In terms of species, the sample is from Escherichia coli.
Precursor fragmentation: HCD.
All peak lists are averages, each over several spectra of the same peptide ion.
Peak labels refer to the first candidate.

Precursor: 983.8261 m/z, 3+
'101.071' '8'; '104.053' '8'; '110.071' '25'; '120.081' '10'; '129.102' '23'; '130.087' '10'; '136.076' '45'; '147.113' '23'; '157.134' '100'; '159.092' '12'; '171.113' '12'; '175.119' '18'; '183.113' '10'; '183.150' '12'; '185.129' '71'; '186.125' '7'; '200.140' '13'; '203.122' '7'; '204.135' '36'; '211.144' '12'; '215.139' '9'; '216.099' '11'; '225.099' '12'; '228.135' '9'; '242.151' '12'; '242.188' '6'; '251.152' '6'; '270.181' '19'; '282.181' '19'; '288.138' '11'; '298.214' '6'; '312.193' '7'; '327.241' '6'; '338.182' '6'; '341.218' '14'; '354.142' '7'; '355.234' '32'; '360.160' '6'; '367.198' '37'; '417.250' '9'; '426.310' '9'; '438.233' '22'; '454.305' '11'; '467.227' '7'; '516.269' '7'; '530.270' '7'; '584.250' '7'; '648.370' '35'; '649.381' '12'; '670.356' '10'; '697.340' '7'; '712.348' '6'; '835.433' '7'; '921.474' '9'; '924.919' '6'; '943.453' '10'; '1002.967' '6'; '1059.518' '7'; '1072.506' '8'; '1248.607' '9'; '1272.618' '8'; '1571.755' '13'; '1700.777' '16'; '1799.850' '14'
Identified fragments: 147.113: y1 +K | 204.135: y2 +G | 367.198: y3 +Y | 438.233: y4 +A | 648.370: y6 +PL | 921.474: y9 +SGE | 1072.506: y10 +E(+21.98) | 1272.618: y12 +SL | 1571.755: y15 +GNQ | 1700.777: y16 +E | 1799.850: y17 +V | 1248.607: y23^2 | 185.129: b2 +AI | 298.214: b3 +I | 355.234: b4 +G | 454.305: b5 +V | 129.102: y1-H2O | 130.087: y1-NH3 | 186.125: y2-H2O | 157.134: a2 | 327.241: a4 | 426.310: a5 | 171.113: int(IG) | 183.150: int(PL-CO) | 211.144: int(PL) | 216.099: int(QS) | 225.099: int(SH) | 251.152: int(HL) | 270.181: int(IGV) | 282.181: int(PLA) | 288.138: int(GVM) | 338.182: int(SHL) | 354.142: int(ESH) | 360.160: int(MVE) | 467.227: int(ESHL) | 101.071: imm. Q | 104.053: imm. M | 110.071: imm. H | 136.076: imm. Y | 649.381: y6 iso1
Sequences that fit:
* AIIGVMVESHLVEGNQSLESGEPLAYGK and a sodium ion in place of a proton (+21.982 Da), position not fixed by the fragments: 99%
Protein's organism: Escherichia coli